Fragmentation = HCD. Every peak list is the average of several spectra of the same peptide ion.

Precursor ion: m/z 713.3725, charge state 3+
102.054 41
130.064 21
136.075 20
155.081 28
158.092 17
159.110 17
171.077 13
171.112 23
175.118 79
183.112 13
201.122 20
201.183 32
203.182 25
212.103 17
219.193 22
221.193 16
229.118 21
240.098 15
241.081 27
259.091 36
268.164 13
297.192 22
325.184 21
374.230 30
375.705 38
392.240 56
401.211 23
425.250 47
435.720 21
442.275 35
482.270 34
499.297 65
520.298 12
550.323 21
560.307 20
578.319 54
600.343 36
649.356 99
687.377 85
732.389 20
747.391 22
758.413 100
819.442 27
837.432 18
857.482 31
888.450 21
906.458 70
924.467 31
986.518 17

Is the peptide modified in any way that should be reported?
Yes. The peptide carries the following: an iTRAQ 8-plex tag on the N-terminus.

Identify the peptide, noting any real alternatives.
[+304.2054]-SWATSSVEEVASTGPGIR
ID confidence: confident, 99%
Alternative assignments: none found

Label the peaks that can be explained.
102.054 (imm. E), 155.081 (internal-GP), 158.092 (y1-NH3), 171.112 (internal-VA), 175.118 (y1), 201.122 (internal-VE-CO), 212.103 (internal-GPG), 229.118 (internal-VE), 241.081 (internal-EE-H2O), 259.091 (internal-EE), 268.164 (internal-PGI), 325.184 (internal-GPGI), 392.240 (b1), 425.250 (y4-NH3), 442.275 (y4), 482.270 (y5-NH3), 499.297 (y5), 550.323 (a2), 560.307 (b2-H2O), 578.319 (b2), 600.343 (y6), 649.356 (b3), 687.377 (y7), 732.389 (b4-H2O), 758.413 (y8), 819.442 (b5-H2O), 837.432 (b5), 857.482 (y9), 906.458 (b6-H2O), 924.467 (b6), 986.518 (y10)

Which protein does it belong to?
Glycolate oxidase 1 (GLO1, Q9LRR9), residues 107 to 124; it is shared, with other genes numbering 1.

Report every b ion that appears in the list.
b1, b2, b3, b5 and b6.

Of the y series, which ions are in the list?
y1, y4, y5, y6, y7, y8, y9 and y10.

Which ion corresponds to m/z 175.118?
Peak m/z 175.118 -> y1: the last residue (R), charge 1+.